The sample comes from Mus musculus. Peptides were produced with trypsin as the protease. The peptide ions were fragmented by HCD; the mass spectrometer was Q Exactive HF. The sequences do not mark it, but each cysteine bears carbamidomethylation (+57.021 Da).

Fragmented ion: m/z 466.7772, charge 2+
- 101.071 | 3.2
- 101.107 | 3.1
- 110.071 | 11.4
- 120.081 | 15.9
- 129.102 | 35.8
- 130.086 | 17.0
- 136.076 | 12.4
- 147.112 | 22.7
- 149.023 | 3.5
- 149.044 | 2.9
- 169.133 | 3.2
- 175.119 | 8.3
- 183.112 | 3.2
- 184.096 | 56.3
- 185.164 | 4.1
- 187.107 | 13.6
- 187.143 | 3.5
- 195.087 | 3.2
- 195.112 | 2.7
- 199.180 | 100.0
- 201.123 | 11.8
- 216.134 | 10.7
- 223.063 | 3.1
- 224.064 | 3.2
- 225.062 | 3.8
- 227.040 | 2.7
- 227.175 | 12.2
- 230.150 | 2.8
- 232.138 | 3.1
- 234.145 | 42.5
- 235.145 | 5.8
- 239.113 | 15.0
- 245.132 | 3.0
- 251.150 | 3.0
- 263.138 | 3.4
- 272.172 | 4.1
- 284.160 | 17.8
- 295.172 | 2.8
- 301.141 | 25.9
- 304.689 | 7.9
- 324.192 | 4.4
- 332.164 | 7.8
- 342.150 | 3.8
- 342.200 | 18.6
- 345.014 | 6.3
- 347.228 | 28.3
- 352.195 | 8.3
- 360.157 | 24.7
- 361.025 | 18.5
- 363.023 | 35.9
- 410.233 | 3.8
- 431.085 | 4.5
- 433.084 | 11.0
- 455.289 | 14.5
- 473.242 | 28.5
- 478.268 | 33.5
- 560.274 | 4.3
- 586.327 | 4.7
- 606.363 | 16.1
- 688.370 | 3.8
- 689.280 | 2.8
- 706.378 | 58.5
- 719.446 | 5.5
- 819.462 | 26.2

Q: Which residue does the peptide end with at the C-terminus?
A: It is lysine (K).

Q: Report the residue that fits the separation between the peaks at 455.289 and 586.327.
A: The residue matching the gap of 131.038 is methionine (M), residue mass 131.040.

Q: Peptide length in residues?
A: Peptide length = 7 residues.

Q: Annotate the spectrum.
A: 147.112 (y1 +K); 234.145 (y2 +S); 347.228 (y3 +L); 478.268 (y4 +M); 706.378 (y5 +K(+100.02)); 819.462 (y6 +L); 410.233 (y6^2+); 227.175 (b2 +LL); 455.289 (b3 +K(+100.02)); 586.327 (b4 +M); 129.102 (y1-H2O); 130.086 (y1-NH3); 216.134 (y2-H2O); 688.370 (y5-H2O); 199.180 (a2); 183.112 (internal-LS-H2O); 201.123 (internal-LS); 245.132 (internal-ML); 332.164 (internal-MLS); 342.200 (internal-LK(+100.02)); 360.157 (internal-K(+100.02)M); 473.242 (internal-LK(+100.02)M); 560.274 (internal-K(+100.02)MLS); 101.107 (immonium K)

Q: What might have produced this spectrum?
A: LLK(+100.02)MLSK - 90%

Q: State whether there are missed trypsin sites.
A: Count: 0.

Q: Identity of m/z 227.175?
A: The ion b2 accounts for m/z 227.175: the first 2 residues (LL), charge 1+.

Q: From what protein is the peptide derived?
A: Methylglutaconyl-CoA hydratase, mitochondrial (Auh, Q9JLZ3), residues 82 to 88.